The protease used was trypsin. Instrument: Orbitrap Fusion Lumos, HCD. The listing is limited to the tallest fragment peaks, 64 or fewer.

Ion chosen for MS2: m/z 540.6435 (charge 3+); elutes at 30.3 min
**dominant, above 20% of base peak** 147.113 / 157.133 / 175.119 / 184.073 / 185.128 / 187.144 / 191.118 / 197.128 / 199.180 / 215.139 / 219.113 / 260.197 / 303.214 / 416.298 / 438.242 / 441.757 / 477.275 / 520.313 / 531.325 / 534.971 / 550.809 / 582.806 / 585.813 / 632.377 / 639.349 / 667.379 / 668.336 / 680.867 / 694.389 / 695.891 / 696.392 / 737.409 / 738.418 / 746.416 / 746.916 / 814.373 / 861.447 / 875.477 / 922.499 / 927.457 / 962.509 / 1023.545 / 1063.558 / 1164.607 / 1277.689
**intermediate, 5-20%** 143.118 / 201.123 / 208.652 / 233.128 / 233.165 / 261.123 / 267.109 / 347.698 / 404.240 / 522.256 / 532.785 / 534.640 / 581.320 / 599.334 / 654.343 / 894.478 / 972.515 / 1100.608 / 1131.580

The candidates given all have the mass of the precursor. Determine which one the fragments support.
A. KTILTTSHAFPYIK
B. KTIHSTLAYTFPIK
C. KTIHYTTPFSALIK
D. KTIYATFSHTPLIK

A (KTILTTSHAFPYIK). The number of matched b and y ions is 22 for A, 8 for B, 9 for C and 9 for D.

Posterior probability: 0.99
Interpreted peaks: {"147.113": "y1 +K", "260.197": "y2 +I", "520.313": "y4 +PY", "667.379": "y5 +F", "738.418": "y6 +A", "875.477": "y7 +H", "438.242": "y7(2+)", "962.509": "y8 +S", "1063.558": "y9 +T", "1164.607": "y10 +T", "582.806": "y10(2+)", "1277.689": "y11 +L", "639.349": "y11(2+)", "695.891": "y12(2+) +I", "746.416": "y13(2+) +T", "441.757": "b8(2+)", "477.275": "b9(2+) +A", "1100.608": "b10 +F", "550.809": "b10(2+)", "599.334": "b11(2+) +P", "680.867": "b12(2+) +Y", "737.409": "b13(2+) +I", "534.640": "precursor-H2O(3+)", "534.971": "precursor-NH3(3+)", "696.392": "y12(2+) iso1", "746.916": "y13(2+) iso1"}
Looks chimeric with: ALEHFTDLYDIKR/3 at m/z 540.95, with y1 175.119, b2 185.128, y2 303.214, y3 416.298, y4 531.325, y5 694.389, b7 814.373, y7 922.499, b8 927.457, y8 1023.545